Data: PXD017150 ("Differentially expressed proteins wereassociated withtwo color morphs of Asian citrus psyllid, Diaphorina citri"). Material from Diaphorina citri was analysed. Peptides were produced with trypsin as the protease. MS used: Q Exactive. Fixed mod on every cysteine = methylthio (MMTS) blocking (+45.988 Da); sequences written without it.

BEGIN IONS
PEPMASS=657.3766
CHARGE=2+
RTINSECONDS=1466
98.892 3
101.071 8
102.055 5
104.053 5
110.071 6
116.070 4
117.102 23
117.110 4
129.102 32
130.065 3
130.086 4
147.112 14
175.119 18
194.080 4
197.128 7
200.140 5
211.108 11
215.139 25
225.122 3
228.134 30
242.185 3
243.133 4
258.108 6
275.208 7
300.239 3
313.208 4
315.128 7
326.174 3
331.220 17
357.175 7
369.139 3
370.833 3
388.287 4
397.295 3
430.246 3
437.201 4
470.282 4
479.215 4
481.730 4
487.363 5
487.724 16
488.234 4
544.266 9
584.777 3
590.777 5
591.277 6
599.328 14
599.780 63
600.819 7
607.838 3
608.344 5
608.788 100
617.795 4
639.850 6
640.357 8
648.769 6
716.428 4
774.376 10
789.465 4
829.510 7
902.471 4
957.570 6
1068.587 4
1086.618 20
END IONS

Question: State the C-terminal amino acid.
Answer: Lysine [K].

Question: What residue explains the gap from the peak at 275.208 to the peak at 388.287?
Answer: The step is 113.079; leucine or isoleucine (L/I) has residue mass 113.084 and matches it.

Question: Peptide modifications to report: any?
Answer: Negative.

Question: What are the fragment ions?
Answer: 147.112 (y1) | 275.208 (y2) | 388.287 (y3) | 487.363 (y4) | 716.428 (y6) | 829.510 (y7) | 957.570 (y8) | 1086.618 (y9) | 607.838 (y10 2+) | 228.134 (b2) | 357.175 (b3) | 129.102 (y1-H2O) | 130.086 (y1-NH3) | 470.282 (y8-H2O 2+) | 1068.587 (y9-H2O) | 599.328 (y10-NH3 2+) | 211.108 (b2-NH3) | 200.140 (a2) | 101.071 (Q immonium) | 102.055 (E immonium)

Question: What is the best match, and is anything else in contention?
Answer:
  VQEQLNDVLKK [0.99]